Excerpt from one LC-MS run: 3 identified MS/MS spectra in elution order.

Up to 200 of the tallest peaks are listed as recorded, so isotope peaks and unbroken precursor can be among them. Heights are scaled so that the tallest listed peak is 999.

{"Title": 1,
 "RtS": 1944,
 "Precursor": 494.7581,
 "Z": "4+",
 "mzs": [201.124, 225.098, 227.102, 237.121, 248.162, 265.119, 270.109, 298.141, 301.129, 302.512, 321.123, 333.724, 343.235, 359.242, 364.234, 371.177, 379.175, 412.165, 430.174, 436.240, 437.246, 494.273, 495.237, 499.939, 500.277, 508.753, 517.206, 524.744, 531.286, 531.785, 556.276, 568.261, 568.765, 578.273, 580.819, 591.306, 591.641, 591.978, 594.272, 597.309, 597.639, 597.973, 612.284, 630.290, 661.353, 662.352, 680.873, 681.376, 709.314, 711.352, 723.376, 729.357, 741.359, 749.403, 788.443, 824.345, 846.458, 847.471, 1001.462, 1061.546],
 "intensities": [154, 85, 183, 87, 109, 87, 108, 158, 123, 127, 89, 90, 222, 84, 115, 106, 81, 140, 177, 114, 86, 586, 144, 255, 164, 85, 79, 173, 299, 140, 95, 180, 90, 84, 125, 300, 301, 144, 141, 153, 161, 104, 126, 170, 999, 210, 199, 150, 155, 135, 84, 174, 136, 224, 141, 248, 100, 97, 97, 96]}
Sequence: SVEYHSLVSQGKPQSTTK
Confidence in the match: 99%
Other candidates: none
Explained peaks:
y2: 248.162
b3-H2O: 298.141
internal EYH-H2O: 412.165
internal EYH: 430.174
y4: 436.240
y14^3+: 499.939
y14^3+ isotope: 500.277
internal EYHS: 517.206
y10^2+: 531.286
y10^2+ isotope: 531.785
y11^2+: 580.819
y16^3+: 597.309
y16^3+ isotope: 597.639
y16^3+ 2nd isotope: 597.973
y6: 661.353
y6 isotope: 662.352
y13^2+: 680.873
y13^2+ isotope: 681.376
y14^2+: 749.403
y8: 846.458
y10: 1061.546

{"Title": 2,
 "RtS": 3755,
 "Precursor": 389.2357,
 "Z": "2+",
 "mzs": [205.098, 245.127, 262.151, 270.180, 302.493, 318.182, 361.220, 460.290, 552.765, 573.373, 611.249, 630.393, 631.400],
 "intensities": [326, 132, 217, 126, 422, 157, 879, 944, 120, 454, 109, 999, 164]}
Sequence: FGLVVSR
Confidence in the match: 99%
Other candidates: none
Explained peaks:
b2: 205.098
y2-NH3: 245.127
y2: 262.151
internal GLV: 270.180
b3: 318.182
y3: 361.220
y4: 460.290
y5: 573.373
y6: 630.393
y6 isotope: 631.400

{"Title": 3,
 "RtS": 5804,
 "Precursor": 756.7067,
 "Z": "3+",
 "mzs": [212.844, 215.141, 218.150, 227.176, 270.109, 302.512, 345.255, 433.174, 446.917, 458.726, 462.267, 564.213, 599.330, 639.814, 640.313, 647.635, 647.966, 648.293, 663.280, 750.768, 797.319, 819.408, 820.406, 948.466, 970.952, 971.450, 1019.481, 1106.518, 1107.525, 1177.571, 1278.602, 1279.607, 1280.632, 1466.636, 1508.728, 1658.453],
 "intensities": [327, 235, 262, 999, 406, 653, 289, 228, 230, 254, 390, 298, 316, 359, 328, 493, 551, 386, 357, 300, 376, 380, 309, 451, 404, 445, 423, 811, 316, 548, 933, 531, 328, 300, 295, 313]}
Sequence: LLTPGDYMVTASAEGYHSVTR
Confidence in the match: 99%
Other candidates: none
Explained peaks:
internal LT: 215.141
b2: 227.176
internal PGD: 270.109
internal PGDY: 433.174
y4: 462.267
internal PGDYM: 564.213
y5: 599.330
y12^2+: 639.814
y12^2+ isotope: 640.313
y18^3+: 647.635
y18^3+ isotope: 647.966
internal PGDYMV: 663.280
y7: 819.408
y7 isotope: 820.406
y8: 948.466
y18^2+: 970.952
y18^2+ isotope: 971.450
y9: 1019.481
y10: 1106.518
y10 isotope: 1107.525
y11: 1177.571
y12: 1278.602
y12 isotope: 1279.607
y14: 1508.728

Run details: Biological source: Homo sapiens. Sample details: method: label-free LC-MS/MS, Q Exactive HF-X. Proteolysis was carried out with trypsin. For these spectra the fragmentation method was HCD.